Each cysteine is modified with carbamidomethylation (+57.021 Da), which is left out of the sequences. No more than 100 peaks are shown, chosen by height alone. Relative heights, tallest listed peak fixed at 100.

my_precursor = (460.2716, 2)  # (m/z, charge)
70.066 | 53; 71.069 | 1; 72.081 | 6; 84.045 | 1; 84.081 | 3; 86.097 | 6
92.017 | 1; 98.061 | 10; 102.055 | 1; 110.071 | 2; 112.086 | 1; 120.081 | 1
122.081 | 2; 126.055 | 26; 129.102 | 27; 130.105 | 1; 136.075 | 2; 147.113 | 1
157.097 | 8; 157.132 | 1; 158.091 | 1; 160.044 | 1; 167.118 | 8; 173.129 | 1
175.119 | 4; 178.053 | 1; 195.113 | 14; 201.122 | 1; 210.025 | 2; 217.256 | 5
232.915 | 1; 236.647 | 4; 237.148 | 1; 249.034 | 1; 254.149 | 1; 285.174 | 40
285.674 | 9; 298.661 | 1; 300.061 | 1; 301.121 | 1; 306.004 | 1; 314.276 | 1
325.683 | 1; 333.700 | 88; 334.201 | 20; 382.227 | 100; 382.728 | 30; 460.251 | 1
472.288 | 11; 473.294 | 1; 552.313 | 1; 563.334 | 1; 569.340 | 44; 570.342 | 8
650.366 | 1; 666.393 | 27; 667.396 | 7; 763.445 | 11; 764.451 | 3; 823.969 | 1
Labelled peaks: 382.23 [y7^2]; 333.70 [y6^2]; 70.07 [P immonium]; 569.34 [y5]; 285.17 [y5^2]; 382.73 [y7^2+i]; 666.39 [y6]; 129.10 [a2]; 334.20 [y6^2+i]; 195.11 [int. PP]; 763.45 [y7]; 472.29 [y4]; 285.67 [y5^2+i]; 167.12 [int. PP-CO]; 570.34 [y5+i]; 157.10 [b2]; 667.40 [y6+i]; 72.08 [V immonium]; 175.12 [y1]; 236.65 [y4^2]; 764.45 [y7+i]; 473.29 [y4+i]; 130.11 [a2+i]; 254.15 [b3]; 71.07 [P immonium+i]; 237.15 [y4^2+i]; 201.12 [int. TV]; 552.31 [y5-NH3]; 173.13 [int. TV-CO]; 112.09 [R-NH3 immonium]; 158.09 [y1-NH3]
Top hit: GVPPPPTVR
Assignment confidence: confident, 99%
Formula: C42H70N12O11
Bond coverage: 5 of 8
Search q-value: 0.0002
Precursor neutral mass: 918.529 Da
Residues whose order the peaks leave open: G1-V2, P6-V8

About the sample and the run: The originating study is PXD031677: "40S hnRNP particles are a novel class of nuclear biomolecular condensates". Organism of origin: Homo sapiens. enzyme=trypsin.